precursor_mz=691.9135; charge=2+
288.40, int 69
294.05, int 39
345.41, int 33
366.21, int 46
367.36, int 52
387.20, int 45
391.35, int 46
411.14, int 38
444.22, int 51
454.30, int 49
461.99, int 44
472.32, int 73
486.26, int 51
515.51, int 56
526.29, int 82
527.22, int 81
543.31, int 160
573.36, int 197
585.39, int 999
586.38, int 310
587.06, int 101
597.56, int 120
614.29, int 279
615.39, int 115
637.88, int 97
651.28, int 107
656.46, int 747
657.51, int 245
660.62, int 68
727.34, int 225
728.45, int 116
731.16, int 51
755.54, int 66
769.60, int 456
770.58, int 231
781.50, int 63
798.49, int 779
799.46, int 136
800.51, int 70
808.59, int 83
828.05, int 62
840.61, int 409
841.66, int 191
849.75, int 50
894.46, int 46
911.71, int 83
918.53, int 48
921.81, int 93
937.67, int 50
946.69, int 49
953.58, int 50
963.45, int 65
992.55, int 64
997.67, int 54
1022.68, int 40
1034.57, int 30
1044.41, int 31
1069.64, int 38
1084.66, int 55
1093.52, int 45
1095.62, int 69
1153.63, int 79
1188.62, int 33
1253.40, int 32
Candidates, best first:
1. VAQMLAIAPSILR - 99%
Mods: none; Formula: C62H111N17O16S; Calculated monoisotopic mass: 1381.8115 Da; Precursor mass error: +0.7 ppm; Backbone bonds with an ion: 7 of 12; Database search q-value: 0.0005; Measured neutral mass: 1381.812 Da; Order taken from the database: V1-Q3, P9-I11, L12-R13
Fragment ions: 585.39 y5 | 656.46 y6 | 769.60 y7 | 840.61 y8 | 953.58 y9 | 1084.66 y10 | 543.31 b5 | 614.29 b6 | 727.34 b7 | 798.49 b8 | 1095.62 b11 | 526.29 b5-NH3 | 781.50 b8-NH3 | 586.38 y5 iso1 | 615.39 b6 iso1 | 657.51 y6 iso1 | 728.45 b7 iso1 | 770.58 y7 iso1 | 799.46 b8 iso1 | 841.66 y8 iso1

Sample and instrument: The enzyme used for digestion was trypsin. Instrument for these spectra: LTQ Orbitrap Velos. Fragment masses are of low resolution, good to about 0.5 m/z.